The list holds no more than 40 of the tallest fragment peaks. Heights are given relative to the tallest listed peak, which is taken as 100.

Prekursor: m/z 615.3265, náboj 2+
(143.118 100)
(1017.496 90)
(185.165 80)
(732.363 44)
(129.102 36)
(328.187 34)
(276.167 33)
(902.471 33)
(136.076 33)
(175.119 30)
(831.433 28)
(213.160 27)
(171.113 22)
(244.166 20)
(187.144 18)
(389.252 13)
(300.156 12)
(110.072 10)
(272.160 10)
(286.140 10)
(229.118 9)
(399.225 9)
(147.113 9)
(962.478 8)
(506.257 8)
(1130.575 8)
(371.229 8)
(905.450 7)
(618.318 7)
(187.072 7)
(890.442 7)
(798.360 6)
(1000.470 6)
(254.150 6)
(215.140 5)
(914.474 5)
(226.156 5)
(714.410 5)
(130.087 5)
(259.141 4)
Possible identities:
1) VLDAVNNDLTR [0.99]
Formula: C51H88N16O19
Matched intensity: 78%
Precursor neutral mass: 1228.638 Da
Fragment assignments: int(AV-CO) 143.118; y9+ 1017.496; a2+ 185.165; y6+ 732.363; b3+ 328.187; y2+ 276.167; y8+ 902.471; y1+ 175.119; y7+ 831.433; b2+ 213.160; int(AV) 171.113; int(LT-CO) 187.144; y3+ 389.252; int(LDA) 300.156; int(DAV) 286.140; int(LD) 229.118; b4+ 399.225; y10+ 1130.575; a4+ 371.229; y5+ 618.318; int(DA) 187.072; y9-NH3+ 1000.470; int(LT) 215.140; y2-NH3+ 259.141

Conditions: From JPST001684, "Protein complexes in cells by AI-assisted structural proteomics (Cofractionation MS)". The sample was sourced from Bacillus subtilis subsp. subtilis str. 168. Experimental condition: strain: 168. Digestion of the proteins employed trypsin. Instrument for these spectra: Q Exactive.